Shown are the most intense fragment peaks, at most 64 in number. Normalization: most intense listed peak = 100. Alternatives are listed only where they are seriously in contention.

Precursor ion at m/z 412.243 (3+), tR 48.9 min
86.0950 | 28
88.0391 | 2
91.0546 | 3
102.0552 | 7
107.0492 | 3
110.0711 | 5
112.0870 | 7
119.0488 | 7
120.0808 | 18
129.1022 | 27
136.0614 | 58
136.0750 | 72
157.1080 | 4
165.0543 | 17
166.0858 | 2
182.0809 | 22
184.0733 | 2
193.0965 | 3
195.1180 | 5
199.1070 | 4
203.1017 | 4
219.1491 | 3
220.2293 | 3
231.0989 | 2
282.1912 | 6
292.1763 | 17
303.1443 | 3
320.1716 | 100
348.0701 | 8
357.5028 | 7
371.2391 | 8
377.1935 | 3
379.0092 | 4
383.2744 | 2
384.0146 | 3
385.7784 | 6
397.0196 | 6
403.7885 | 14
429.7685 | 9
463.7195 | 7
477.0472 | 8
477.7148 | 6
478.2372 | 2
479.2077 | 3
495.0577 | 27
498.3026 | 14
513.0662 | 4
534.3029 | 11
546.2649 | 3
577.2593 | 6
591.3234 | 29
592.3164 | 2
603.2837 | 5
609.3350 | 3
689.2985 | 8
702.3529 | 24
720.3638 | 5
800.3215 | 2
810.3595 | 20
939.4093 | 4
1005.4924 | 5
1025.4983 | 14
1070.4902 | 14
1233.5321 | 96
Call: RILDEGKIKY (confidence 90%)
Monoisotopic mass: 1233.7081 Da | Backbone bonds with an ion: 3 of 9 | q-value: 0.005 | Protein: Centrosomal protein of 83 kDa (CEP83, Q9Y592) | Protein's organism: Homo sapiens | Neutral mass: 1233.707 Da | Order taken from the database: R1-L3, E5-K9
Fragment annotation:
86.0950 | 28 <Imm-L/I>
88.0391 | 2 <Imm-D>
91.0546 | 3 <none>
102.0552 | 7 <Imm-E>
107.0492 | 3 <none>
110.0711 | 5 <none>
112.0870 | 7 <Imm-R-NH3>
119.0488 | 7 <none>
120.0808 | 18 <none>
129.1022 | 27 <none>
136.0614 | 58 <none>
136.0750 | 72 <Imm-Y>
157.1080 | 4 <none>
165.0543 | 17 <none>
166.0858 | 2 <none>
182.0809 | 22 <y1>
184.0733 | 2 <none>
193.0965 | 3 <none>
195.1180 | 5 <none>
199.1070 | 4 <none>
203.1017 | 4 <none>
219.1491 | 3 <none>
220.2293 | 3 <none>
231.0989 | 2 <none>
282.1912 | 6 <none>
292.1763 | 17 <none>
303.1443 | 3 <none>
320.1716 | 100 <none>
348.0701 | 8 <none>
357.5028 | 7 <none>
371.2391 | 8 <none>
377.1935 | 3 <none>
379.0092 | 4 <none>
383.2744 | 2 <b3>
384.0146 | 3 <none>
385.7784 | 6 <none>
397.0196 | 6 <none>
403.7885 | 14 <none>
429.7685 | 9 <none>
463.7195 | 7 <none>
477.0472 | 8 <none>
477.7148 | 6 <none>
478.2372 | 2 <none>
479.2077 | 3 <none>
495.0577 | 27 <none>
498.3026 | 14 <b4>
513.0662 | 4 <none>
534.3029 | 11 <none>
546.2649 | 3 <none>
577.2593 | 6 <none>
591.3234 | 29 <none>
592.3164 | 2 <none>
603.2837 | 5 <none>
609.3350 | 3 <b5-H2O>
689.2985 | 8 <none>
702.3529 | 24 <none>
720.3638 | 5 <none>
800.3215 | 2 <none>
810.3595 | 20 <none>
939.4093 | 4 <none>
1005.4924 | 5 <none>
1025.4983 | 14 <none>
1070.4902 | 14 <none>
1233.5321 | 96 <none>

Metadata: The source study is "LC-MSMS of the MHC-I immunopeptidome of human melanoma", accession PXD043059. The sample originates from Homo sapiens. The sample: extract: MHC class I immunoprecipitated peptides. Digestion protocol: none (no protease). Spectra were acquired on orbitrap.